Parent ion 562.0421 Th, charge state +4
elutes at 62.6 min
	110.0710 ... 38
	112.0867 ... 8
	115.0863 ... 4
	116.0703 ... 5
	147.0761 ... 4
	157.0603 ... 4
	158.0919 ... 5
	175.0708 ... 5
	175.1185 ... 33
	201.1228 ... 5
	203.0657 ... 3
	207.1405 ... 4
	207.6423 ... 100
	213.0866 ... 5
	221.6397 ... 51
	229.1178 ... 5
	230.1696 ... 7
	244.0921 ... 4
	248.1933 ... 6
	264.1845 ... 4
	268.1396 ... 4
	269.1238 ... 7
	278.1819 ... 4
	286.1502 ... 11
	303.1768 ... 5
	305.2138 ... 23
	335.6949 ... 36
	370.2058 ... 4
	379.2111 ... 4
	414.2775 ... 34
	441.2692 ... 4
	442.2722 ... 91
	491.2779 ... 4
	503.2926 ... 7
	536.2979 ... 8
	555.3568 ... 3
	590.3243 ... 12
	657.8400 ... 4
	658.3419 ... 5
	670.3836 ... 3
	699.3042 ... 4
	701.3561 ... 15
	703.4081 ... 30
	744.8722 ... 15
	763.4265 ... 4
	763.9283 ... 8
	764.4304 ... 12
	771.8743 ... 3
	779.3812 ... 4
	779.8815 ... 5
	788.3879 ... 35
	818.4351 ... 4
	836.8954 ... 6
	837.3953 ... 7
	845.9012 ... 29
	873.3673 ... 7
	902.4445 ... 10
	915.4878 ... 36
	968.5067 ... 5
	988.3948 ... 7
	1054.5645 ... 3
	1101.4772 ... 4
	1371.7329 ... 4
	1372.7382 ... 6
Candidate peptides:
  [TMTpro]-HLDSSSNERPDISSIQR, probability 0.99
Modifications: a TMTpro tag on the N-terminus
Elemental formula: C86[13C]7H154N28[15N]2O34
Calculated mass: 2244.1419 Da
Precursor error: -1.2 ppm
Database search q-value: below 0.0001
Species: Homo sapiens
Observed mass: 2244.139 Da
Stretches of unproven order: N7-E8, S14-I15
Peak assignments: [(442.27, "b1"), (221.64, "b1++"), (110.07, "imm H"), (335.69, "b3++"), (915.49, "y8"), (788.39, "y14++"), (414.28, "a1"), (175.12, "y1"), (703.41, "y6"), (845.90, "y15++"), (305.21, "cleaved tag"), (701.36, "y12++"), (744.87, "y13++"), (590.32, "y5"), (286.15, "y2-NH3"), (902.44, "y16++"), (536.30, "y9++"), (112.09, "imm R-NH3"), (837.40, "y15-NH3++"), (503.29, "y4"), (836.90, "y15-H2O++"), (303.18, "y2"), (175.07, "int SS"), (779.88, "y14-NH3++"), (201.12, "int IS"), (213.09, "int PD"), (229.12, "int LD"), (158.09, "y1-NH3"), (658.34, "y11++ iso1"), (657.84, "y11++"), (779.38, "y14-H2O++"), (379.21, "b4++"), (244.09, "int NE"), (147.08, "int SS-CO"), (278.18, "b2++"), (157.06, "int SS-H2O"), (370.21, "b4-H2O++"), (818.44, "y7"), (203.07, "int DS"), (1054.56, "y9-NH3"), (771.87, "b11++"), (670.38, "b3"), (555.36, "b2")]

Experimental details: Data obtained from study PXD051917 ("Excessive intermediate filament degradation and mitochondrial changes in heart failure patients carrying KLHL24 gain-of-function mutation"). Derived from Homo sapiens. The enzyme used for digestion was trypsin. Setup: Orbitrap Exploris 480, HCD.